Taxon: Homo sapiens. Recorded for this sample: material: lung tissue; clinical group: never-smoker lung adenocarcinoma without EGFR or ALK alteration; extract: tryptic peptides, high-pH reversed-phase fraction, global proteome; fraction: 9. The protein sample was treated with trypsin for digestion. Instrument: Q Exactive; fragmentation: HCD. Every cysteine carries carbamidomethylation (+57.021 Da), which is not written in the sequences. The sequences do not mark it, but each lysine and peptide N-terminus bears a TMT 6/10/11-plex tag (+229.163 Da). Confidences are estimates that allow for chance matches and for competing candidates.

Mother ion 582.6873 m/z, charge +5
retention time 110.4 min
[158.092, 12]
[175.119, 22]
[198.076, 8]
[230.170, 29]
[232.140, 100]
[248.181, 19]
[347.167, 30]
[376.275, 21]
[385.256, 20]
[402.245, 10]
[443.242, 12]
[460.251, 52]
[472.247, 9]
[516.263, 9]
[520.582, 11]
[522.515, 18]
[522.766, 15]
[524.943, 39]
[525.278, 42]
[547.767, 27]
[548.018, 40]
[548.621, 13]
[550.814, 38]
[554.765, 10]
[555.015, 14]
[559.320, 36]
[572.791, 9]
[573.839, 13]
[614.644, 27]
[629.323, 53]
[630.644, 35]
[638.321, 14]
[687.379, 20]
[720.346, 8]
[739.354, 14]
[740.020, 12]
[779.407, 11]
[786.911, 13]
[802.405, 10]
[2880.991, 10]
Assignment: FHDKRDAEDAMDAM[+15.9949]DGAVLDGR (possible, 55%); or FHDKRDAEDAM[+15.9949]DAMDGAVLDGR (unlikely, 35%)
Too few site-determining ions to place the modification firmly.
Protein's organism: Homo sapiens; Measured neutral mass: 2908.400 Da
Identified fragments under the best match: y1-NH3 at 158.092, y1 at 175.119, whole tag at 230.170, y2 at 232.140, y3 at 347.167, y4 at 460.251, b9(3+) at 524.943, b9(3+) 13C at 525.278, b10(3+) at 548.621, y5 at 559.320, b3 at 629.323, b12(3+) at 630.644, y7 at 687.379, b9(2+) at 786.911, y8 at 802.405